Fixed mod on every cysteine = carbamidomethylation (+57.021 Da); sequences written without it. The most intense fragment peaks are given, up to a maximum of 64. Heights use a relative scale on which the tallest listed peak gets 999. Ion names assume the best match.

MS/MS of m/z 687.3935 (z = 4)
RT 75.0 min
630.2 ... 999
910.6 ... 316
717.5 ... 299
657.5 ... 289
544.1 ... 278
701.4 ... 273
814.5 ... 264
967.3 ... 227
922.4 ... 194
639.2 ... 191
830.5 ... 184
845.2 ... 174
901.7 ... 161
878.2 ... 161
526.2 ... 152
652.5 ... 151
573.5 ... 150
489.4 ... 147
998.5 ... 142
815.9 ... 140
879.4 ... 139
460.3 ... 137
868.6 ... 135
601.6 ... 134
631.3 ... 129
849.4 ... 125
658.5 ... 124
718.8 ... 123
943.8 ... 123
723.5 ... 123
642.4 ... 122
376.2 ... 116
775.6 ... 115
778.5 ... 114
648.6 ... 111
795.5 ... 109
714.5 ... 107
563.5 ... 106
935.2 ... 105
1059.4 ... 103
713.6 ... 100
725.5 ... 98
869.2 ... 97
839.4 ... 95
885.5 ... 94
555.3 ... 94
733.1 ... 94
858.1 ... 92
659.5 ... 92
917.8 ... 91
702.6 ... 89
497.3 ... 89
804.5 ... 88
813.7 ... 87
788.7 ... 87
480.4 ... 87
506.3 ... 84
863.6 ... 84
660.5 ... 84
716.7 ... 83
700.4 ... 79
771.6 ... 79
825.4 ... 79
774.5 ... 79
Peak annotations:
y4: 460.3
b6 or y5-18: 555.3
y5: 573.5
y6: 630.2
y6 isotope: 631.3
b7: 652.5
y7: 701.4
b8: 723.5
b15^2+: 725.5
y8: 814.5
y16^2+: 868.6
b18^2+: 910.6
b19^2+: 967.3
b21^2+: 1059.4
Potential peptides:
1. IVATLGPASNSPEVLEQLILAGLDVAR	strong, 90%
Molecular formula: C122H208N32O39; Monoisotopic mass: 2745.5276 Da; Matched intensity: 34%; Measured neutral mass: 2745.545 Da; Order not fixed by the main ion series: I1-P7, S9-S11, P12-L15, E16-L18, D24-R27

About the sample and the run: Protease used: trypsin. Fragment m/z values are accurate only to about 0.5.